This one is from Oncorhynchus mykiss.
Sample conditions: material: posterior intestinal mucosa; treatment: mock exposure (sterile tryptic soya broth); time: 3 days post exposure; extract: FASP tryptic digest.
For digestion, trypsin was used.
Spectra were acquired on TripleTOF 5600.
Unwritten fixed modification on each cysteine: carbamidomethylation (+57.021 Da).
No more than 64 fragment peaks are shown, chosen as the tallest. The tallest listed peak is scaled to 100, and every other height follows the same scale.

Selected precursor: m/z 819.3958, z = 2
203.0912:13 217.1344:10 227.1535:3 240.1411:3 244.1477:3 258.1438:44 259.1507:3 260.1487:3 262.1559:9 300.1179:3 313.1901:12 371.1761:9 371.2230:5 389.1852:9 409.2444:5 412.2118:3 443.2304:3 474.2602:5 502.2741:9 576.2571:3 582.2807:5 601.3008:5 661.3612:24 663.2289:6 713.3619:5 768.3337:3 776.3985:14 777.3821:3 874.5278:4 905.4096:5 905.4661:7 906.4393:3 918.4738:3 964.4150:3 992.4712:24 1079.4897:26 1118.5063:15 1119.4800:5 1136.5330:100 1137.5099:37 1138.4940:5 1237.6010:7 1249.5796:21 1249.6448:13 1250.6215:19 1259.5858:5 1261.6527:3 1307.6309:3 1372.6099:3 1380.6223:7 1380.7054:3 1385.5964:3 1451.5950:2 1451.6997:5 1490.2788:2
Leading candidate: SVAMLGSSEDNTALSR
Match probability: 99%
Modifications: none
Chemical formula: C65H112N20O27S
Monoisotopic mass: 1636.7726 Da
Precursor error: +2.7 ppm
Matched intensity: 57%
Cleavages seen: 9 of 15
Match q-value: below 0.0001
Explained peaks:
- 258.14: b3+
- 262.16: y2+
- 371.18: b4-H2O+
- 389.19: b4+
- 502.27: b5+
- 661.36: y6+
- 776.40: y7+
- 992.47: y9+
- 1079.49: y10+
- 1118.51: y11-H2O+
- 1119.48: y11-NH3+
- 1136.53: y11+
- 1249.58: y12+
- 1380.62: y13+
- 1451.70: y14+